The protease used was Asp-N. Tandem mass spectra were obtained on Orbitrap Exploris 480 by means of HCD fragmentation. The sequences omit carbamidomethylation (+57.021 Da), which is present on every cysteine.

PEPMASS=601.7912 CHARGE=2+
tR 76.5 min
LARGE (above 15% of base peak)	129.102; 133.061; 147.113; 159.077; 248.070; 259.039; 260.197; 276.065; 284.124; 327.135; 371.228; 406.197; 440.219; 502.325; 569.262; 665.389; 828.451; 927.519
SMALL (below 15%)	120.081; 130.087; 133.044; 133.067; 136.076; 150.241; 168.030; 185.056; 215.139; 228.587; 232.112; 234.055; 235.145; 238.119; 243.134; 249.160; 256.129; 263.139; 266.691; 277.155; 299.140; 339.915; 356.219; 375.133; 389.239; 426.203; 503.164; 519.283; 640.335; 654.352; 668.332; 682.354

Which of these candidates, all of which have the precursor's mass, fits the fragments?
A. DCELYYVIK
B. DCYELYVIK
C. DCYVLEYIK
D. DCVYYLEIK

D
Per candidate, the matched b and y ions number 4 for A, 4 for B, 5 for C and 9 for D.

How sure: 99%
Peak assignments: b2 (276.065) | y6 (828.451) | y5 (665.389) | y7 (927.519) | y2 (260.197) | y4 (502.325) | int. YLE (406.197) | int. YYLE (569.262) | a2 (248.070) | int. YY (327.135) | y1-H2O (129.102) | y3-H2O (371.228) | y1 (147.113) | int. YYL (440.219) | y3 (389.239) | b3 (375.133) | imm Y (136.076) | int. VYY (426.203) | int. LE (243.134) | int. YY-CO (299.140) | y1-NH3 (130.087) | int. YL (277.155) | int. VY (263.139) | int. YLEI (519.283) | int. LEI (356.219) | int. YL-CO (249.160) | imm C(cam) (133.044) | int. LE-CO (215.139) | int. VY-CO (235.145)